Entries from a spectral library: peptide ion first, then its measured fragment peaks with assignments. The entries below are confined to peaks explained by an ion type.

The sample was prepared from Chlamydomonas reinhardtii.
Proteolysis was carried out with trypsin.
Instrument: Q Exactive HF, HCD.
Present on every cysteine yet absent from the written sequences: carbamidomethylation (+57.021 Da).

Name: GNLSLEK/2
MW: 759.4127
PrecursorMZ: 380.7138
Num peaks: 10
129.102 71 y1-H2O
130.086 54 y1-NH3
147.113 100 y1
155.045 53 b2-NH3
172.072 96 b2
258.145 65 y2-H2O
276.155 43 y2
389.242 53 y3
476.271 70 y4
589.361 52 y5
Probability: 99%

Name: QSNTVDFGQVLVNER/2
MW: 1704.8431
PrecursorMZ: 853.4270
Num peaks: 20
101.071 13 a1
175.119 44 y1
188.103 15 a2
198.087 23 b2-H2O
199.072 17 b2-NH3
216.098 33 b2
413.177 21 b4-H2O
414.161 38 b4-NH3
418.205 38 y3
431.192 15 b4
517.275 31 y4
627.271 13 b6-H2O
630.359 34 y5
729.428 21 y6
844.418 17 parent-H2O(2+)
857.487 11 y7
914.505 60 y8
1061.573 53 y9
1176.601 100 y10
1275.669 25 y11
Probability: 99%

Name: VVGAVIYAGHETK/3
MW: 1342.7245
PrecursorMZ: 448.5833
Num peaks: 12
110.072 46 Imm-H
129.102 28 y1-H2O
130.087 14 y1-NH3
136.076 30 Imm-Y
147.113 30 y1
171.149 100 a2
199.145 20 b2
228.134 72 int. VGA
571.284 14 y5
642.323 22 y6
805.383 44 y7
918.466 19 y8
Probability: 98%